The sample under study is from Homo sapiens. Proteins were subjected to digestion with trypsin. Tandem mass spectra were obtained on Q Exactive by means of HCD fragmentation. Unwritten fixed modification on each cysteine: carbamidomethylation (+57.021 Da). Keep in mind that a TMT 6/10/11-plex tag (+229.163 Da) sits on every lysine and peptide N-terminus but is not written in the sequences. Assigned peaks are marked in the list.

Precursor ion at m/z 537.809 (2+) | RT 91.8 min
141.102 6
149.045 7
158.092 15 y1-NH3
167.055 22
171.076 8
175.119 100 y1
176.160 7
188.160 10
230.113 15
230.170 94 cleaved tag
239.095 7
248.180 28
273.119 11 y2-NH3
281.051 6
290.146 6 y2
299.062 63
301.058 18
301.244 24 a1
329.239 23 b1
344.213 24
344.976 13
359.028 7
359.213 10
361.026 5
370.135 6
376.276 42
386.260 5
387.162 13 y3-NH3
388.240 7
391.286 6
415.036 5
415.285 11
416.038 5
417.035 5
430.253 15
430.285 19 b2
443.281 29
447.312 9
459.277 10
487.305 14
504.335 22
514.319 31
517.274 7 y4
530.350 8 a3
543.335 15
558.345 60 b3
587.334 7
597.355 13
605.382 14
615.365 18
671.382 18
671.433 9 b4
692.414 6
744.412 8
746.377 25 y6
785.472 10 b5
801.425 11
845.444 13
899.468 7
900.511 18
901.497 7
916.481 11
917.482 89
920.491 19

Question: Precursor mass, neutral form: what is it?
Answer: 1073.603 Da = 2 × (m/z − 1.00728).

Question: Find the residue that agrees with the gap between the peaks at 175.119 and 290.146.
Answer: Measured gap 115.027 versus residue mass 115.027: a match to aspartate (D).

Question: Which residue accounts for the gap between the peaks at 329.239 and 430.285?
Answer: Subtraction gives 101.046, which matches the residue mass of threonine (T) (101.048).

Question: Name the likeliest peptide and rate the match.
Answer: {"VTQINDR": "confident"}

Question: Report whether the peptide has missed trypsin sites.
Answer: Missed cleavages: none.

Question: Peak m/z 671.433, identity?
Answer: It is b4 at m/z 671.433: the first 4 residues (VTQI), charge 1+.